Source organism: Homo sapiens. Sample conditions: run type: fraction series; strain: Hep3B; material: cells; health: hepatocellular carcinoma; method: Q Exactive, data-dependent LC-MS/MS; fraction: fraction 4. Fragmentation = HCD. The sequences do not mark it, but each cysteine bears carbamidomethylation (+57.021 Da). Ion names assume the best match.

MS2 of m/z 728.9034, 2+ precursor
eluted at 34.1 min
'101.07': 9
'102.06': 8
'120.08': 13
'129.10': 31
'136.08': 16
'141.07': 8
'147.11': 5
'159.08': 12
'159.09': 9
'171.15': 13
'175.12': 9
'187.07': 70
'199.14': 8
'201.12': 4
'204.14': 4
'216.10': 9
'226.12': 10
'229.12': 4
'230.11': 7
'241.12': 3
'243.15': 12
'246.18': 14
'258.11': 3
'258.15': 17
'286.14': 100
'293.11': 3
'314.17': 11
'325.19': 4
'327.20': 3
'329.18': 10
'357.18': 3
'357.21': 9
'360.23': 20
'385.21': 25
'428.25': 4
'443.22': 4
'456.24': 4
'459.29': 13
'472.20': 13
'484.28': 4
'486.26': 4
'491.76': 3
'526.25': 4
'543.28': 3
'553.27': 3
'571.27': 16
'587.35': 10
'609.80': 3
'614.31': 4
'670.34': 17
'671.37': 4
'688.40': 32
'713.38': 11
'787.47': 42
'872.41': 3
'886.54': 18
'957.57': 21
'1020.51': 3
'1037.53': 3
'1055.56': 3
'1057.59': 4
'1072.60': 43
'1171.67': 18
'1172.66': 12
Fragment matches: [(101.07, "imm(Q)"), (102.06, "imm(E)"), (159.08, "a2"), (171.15, "int. VV-CO"), (187.07, "b2"), (199.14, "int. VV"), (201.12, "int. VT"), (229.12, "int. EV"), (230.11, "int. TQ"), (243.15, "int. NK"), (246.18, "y2"), (258.15, "a3"), (286.14, "b3"), (314.17, "int. VVD"), (329.18, "int. VTQ"), (357.21, "a4"), (360.23, "y3"), (385.21, "b4"), (428.25, "int. VVTQ"), (443.22, "int. TQVN"), (459.29, "y4"), (543.28, "a6"), (553.27, "b6-H2O"), (571.27, "b6"), (587.35, "y5"), (670.34, "b7"), (671.37, "y6-NH3"), (688.40, "y6"), (787.47, "y7"), (886.54, "y8"), (957.57, "y9"), (1055.56, "y10-NH3"), (1072.60, "y10"), (1171.67, "y11")]
First choice: GEVVDAVVTQVNKV
P(correct): 99%
Next best: none
PTMs: none
Formula: C63H109N17O22
Calculated monoisotopic mass: 1455.7933 Da
Backbone bonds with an ion: 11 of 13
From protein: DNA-directed RNA polymerase II subunit RPB7 (POLR2G, P62487)
Precursor neutral mass: 1455.792 Da
Stretches of unproven order: G1-E2, K13-V14